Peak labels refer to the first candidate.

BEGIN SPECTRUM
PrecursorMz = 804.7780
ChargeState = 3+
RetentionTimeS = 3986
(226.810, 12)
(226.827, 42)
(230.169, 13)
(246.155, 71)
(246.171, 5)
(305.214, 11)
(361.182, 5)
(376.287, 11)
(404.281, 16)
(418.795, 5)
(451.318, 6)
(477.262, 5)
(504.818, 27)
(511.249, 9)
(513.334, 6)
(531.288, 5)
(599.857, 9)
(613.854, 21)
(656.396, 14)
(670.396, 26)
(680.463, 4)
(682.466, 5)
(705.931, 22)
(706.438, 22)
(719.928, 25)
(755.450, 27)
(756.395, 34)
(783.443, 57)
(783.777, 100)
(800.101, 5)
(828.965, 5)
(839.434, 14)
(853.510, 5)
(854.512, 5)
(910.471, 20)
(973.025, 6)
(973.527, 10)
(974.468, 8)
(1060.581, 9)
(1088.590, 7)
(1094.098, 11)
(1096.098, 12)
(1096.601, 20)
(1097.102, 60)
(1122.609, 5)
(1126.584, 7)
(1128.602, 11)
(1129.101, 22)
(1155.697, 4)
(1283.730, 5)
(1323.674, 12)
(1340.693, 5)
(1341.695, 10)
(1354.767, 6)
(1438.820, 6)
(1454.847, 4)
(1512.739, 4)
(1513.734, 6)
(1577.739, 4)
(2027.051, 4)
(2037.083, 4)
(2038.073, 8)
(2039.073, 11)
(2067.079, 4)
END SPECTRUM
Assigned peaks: y2 = 246.16 | y3 = 361.18 | y5 = 531.29 | y7 = 756.40 | y9 = 974.47 | b1 = 404.28 | b2²⁺ = 418.80 | b4²⁺ = 504.82 | b5²⁺ = 613.85 | b6²⁺ = 670.40 | b7²⁺ = 719.93 | b8²⁺ = 755.45 | b9²⁺ = 828.97 | y8-CH4SO = 839.43 | y9-CH4SO = 910.47 | y12-CH4SO = 1340.69 | y14-CH4SO = 1512.74 | a1 = 376.29 | parent-CH4SO³⁺ = 783.44 | internal PQGLD = 511.25 | cleaved tag = 305.21 | parent-CH4SO³⁺+i = 783.78 | y14-CH4SO+i = 1513.73
Peptide: (tmtpro)-VK(tmtpro)GDW(diox)LVAM(ox)PQGLDAR
Certainty: fairly confident, 90%
PTMs: a TMTpro tag on the N-terminus, a TMTpro tag on K2, dioxidation on W5 and oxidation on M9; Calculated monoisotopic mass: 2411.3128 Da; Precursor error: -0.3 ppm; Matched intensity: 54%; Bonds covered: 11 of 15; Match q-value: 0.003; Stretches of unproven order: G3-D4, P10-Q11, G12-L13, A15-R16

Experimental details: Digestion: trypsin. These spectra were measured on Orbitrap Fusion Lumos.